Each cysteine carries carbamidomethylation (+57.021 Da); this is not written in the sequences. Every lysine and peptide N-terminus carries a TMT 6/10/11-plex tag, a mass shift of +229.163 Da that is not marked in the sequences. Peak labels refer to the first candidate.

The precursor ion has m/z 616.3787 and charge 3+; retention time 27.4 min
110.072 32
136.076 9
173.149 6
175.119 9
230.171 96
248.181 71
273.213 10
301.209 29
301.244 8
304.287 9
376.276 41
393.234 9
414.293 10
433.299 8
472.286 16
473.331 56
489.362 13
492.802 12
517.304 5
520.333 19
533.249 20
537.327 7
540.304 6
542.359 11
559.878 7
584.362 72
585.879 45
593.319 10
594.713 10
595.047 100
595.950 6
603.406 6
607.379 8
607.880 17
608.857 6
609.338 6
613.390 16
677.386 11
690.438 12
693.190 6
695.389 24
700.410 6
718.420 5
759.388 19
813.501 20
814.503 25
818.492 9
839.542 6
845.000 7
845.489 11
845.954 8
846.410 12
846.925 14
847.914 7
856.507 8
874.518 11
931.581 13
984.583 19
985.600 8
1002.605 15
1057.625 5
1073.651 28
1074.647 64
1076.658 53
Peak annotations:
595.047  precursor-CH4SO+++
230.171  intact tag
585.879  b6++
376.276  y1
110.072  immonium H
613.390  y4-CH4SO
677.386  y4
136.076  immonium Y
433.299  y2
700.410  b4
Best match: GYHLLKPM(+15.99)GK
Match probability: 90%
PTMs: oxidation on M8
Elemental formula: C77[13C]12H146N17[15N]3O19S
Calculated monoisotopic mass: 1846.1107 Da
Precursor mass error: +1.9 ppm
Share of listed intensity explained: 29%
Bonds covered: 4 of 9
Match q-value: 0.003
Taxon: Rattus norvegicus
Precursor neutral mass: 1846.114 Da

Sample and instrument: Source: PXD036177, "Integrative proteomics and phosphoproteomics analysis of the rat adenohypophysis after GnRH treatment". Origin (species): Rattus norvegicus. Digestion was done with trypsin. For these measurements the instrument was Q Exactive HF and fragmentation was done by HCD.